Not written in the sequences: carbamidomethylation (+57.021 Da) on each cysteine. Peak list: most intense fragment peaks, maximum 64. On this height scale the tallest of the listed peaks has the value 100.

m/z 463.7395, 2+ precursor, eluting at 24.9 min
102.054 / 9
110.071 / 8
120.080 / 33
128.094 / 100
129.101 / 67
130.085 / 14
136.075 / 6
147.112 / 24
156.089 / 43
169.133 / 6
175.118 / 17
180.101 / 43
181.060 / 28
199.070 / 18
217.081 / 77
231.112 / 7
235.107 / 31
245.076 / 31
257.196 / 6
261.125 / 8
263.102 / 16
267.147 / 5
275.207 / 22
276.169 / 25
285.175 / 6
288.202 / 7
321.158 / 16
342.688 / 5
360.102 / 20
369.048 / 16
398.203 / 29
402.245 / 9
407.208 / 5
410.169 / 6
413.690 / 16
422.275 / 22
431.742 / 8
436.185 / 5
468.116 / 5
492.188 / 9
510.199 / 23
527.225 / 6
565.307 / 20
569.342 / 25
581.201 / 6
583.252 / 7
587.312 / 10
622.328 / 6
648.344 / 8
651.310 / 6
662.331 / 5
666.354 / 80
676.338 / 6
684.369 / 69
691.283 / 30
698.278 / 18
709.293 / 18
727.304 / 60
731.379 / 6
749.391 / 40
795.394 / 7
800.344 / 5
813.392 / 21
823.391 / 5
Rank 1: IM[Oxidation]TYNIR [90%]
Mods: oxidation on M2 | Monoisotopic mass: 925.4691 Da | Error: -5.1 ppm | Backbone bonds with an ion: 6 of 6 | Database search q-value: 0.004 | Protein: Endonuclease/exonuclease/phosphatase (Fjoh_1565, A5FJM3) | Location: 27-33 | Species: Flavobacterium johnsoniae | Measured neutral mass: 925.464 Da | Residues the ladder does not order: none
Interpreted peaks: {"Imm-Y": 136.075, "y1": 175.118, "b2": 261.125, "y2": 288.202, "y3": 402.245, "p-CH4SO++": 431.742, "y4": 565.307, "y5-H2O": 648.344, "y5": 666.354, "y6-CH4SO": 749.391, "y6": 813.392}
Another precursor seems to contribute: DEDFFKK [z=2] - y1 147.112, b2 245.076, y2 275.207, b3 360.102, y3 422.275, y4 569.342, y5 684.369

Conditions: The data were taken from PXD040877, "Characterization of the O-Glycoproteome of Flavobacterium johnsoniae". The sample originates from Flavobacterium johnsoniae UW101. The sample: strain: UW101; material: soluble fraction; extract: SDS-PAGE gel bands, trypsin digest. Digestion of the proteins employed trypsin. Data were collected on Orbitrap Fusion Lumos.